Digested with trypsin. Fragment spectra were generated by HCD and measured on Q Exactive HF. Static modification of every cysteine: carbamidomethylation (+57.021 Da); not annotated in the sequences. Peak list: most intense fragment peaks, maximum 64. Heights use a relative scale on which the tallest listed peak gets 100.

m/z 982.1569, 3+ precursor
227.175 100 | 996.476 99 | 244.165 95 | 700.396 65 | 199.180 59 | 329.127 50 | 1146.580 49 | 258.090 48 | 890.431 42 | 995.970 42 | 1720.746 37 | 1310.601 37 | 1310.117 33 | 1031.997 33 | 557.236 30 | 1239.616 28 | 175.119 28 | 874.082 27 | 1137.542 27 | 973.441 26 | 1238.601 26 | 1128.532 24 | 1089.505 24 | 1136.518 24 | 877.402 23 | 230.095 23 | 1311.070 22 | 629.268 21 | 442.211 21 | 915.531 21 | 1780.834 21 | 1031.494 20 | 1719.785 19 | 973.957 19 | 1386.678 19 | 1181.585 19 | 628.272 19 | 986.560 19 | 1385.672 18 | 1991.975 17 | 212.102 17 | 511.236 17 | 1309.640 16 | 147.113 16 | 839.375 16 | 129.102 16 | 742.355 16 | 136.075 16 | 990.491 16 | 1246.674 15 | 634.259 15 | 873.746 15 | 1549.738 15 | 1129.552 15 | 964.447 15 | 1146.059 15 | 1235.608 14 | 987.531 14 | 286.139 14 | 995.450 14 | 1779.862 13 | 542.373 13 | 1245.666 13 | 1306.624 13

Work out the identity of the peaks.
175.119 y1+, 700.396 y6+, 915.531 y8+, 986.560 y9+, 1146.580 y10+, 1245.666 y11+, 1779.862 y15+, 890.431 y15++, 996.476 y17++, 1031.997 y18++, 1089.505 y19++, 1146.059 y20++, 1181.585 y21++, 1310.117 y23++, 873.746 y23+++, 227.175 b2+, 1385.672 b25++, 1129.552 y10-NH3+, 1137.542 y20-NH3++, 1780.834 b16-H2O+, 199.180 a2+, 212.102 PN internal, 230.095 PC-CO internal, 258.090 PC internal, 329.127 PCA internal, 442.211 PCAL internal, 136.075 imm Y, 874.082 y23+++ isotope, 1246.674 y11+ isotope

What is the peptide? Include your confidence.
LLVPCALDAPN[Deamidated]PNCYVCASKPEVTVR
ID confidence: high, 95%